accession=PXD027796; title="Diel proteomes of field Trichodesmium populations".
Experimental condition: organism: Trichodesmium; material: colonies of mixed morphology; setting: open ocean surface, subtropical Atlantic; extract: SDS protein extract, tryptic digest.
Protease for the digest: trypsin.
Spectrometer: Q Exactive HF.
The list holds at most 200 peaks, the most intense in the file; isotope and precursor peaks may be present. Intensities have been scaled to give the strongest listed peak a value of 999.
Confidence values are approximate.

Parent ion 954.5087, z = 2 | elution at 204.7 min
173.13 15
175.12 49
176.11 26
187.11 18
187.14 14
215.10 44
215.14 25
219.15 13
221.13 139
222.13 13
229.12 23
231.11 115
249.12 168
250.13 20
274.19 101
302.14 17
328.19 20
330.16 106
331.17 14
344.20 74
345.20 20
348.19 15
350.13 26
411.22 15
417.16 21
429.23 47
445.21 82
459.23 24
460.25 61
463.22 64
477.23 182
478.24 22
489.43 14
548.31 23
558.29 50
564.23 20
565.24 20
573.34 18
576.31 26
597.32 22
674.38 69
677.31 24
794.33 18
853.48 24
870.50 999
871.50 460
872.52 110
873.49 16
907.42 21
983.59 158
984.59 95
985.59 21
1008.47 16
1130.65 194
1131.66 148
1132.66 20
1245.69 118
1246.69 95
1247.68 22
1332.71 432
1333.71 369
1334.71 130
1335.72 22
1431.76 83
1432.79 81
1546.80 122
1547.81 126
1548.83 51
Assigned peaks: 175.12 = y(1) | 274.19 = y(2) | 460.25 = y(4) | 573.34 = y(5) | 674.38 = y(6) | 870.50 = y(8) | 983.59 = y(9) | 1130.65 = y(10) | 1245.69 = y(11) | 1332.71 = y(12) | 1546.80 = y(14) | 249.12 = b(2) | 477.23 = b(4) | 576.31 = b(5) | 853.48 = y(8)-NH3 | 231.11 = b(2)-H2O | 344.20 = b(3)-H2O | 459.23 = b(4)-H2O | 558.29 = b(5)-H2O | 907.42 = b(8)-H2O | 221.13 = a(2) | 548.31 = a(5) | 187.11 = internal-VS | 187.14 = internal-TI-CO | 215.10 = internal-DV | 215.14 = internal-TI | 229.12 = internal-ID | 302.14 = internal-DVS | 328.19 = internal-IDV | 330.16 = internal-TID | 350.13 = internal-SDF | 417.16 = internal-DVSD | 429.23 = internal-TIDV | 463.22 = internal-SDFI | 597.32 = internal-PVTLGE | 222.13 = a(2) iso1 | 250.13 = b(2) iso1 | 331.17 = internal-TID iso1 | 345.20 = b(3)-H2O iso1 | 478.24 = b(4) iso1 | 871.50 = y(8) iso1 | 872.52 = y(8) iso2 | 984.59 = y(9) iso1 | 985.59 = y(9) iso2 | 1131.66 = y(10) iso1 | 1132.66 = y(10) iso2 | 1246.69 = y(11) iso1 | 1333.71 = y(12) iso1 | 1334.71 = y(12) iso2 | 1335.72 = y(12) iso3 | 1547.81 = y(14) iso1
Peptide: FTIDVSDFIPVTLGEVR (secure)
Elemental formula: C88H138N20O27
Calculated mass: 1907.0040 Da
Cleavages seen: 13 of 16